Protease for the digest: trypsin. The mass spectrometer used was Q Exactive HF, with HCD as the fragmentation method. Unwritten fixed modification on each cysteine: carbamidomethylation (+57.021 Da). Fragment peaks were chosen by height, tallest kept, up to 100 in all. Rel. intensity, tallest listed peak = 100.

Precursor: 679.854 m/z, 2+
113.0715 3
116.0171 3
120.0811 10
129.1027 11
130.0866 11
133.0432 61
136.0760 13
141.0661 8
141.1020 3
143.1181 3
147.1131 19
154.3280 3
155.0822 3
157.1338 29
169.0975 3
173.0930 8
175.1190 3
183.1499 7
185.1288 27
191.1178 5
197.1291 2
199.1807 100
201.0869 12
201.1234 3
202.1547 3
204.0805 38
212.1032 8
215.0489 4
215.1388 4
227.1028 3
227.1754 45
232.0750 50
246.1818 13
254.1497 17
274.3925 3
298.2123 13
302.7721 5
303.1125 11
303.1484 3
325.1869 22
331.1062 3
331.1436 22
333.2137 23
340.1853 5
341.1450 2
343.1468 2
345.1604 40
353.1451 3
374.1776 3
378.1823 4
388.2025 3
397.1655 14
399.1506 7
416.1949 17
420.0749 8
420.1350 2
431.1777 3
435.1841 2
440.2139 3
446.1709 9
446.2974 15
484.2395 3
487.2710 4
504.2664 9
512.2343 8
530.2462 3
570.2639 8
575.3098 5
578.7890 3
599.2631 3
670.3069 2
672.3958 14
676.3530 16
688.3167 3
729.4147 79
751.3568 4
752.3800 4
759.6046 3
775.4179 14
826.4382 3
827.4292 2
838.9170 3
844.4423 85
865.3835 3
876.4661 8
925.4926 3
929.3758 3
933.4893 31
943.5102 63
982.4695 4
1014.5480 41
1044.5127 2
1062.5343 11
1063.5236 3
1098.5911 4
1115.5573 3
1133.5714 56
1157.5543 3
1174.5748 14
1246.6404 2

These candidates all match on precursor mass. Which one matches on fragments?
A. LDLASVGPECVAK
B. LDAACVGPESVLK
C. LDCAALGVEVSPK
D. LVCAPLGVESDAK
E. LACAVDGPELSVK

It's E: LACAVDGPELSVK. Compare the matched b and y ions: 1 for A, 4 for B, 2 for C, 1 for D and 13 for E.

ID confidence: 99%
Annotation: y1-H2O+ 129.1027, y1-NH3+ 130.0866, Imm-C(cam) 133.0432, y1+ 147.1131, a2+ 157.1338, b2+ 185.1288, y2+ 246.1818, int(ACA) 303.1125, int(CAV) 331.1436, y3+ 333.2137, int(PEL) 340.1853, b3+ 345.1604, a4+ 388.2025, int(DGPE) 399.1506, b4+ 416.1949, int(CAVD) 446.1709, y4+ 446.2974, y11-H2O++ 578.7890, y6+ 672.3958, y7+ 729.4147, y8-H2O+ 826.4382, y8+ 844.4423, y9-H2O+ 925.4926, y9+ 943.5102, y10+ 1014.5480, y11-NH3+ 1157.5543, y11+ 1174.5748
Probable co-eluting peptide: LIAEGTVTAEEVK, 2+, precursor 680.37. Ions: b2+ 227.1754, b3+ 298.2123, y4+ 504.2664, y6+ 676.3530, y7+ 775.4179, y8+ 876.4661, y9+ 933.4893, y10+ 1062.5343, y11+ 1133.5714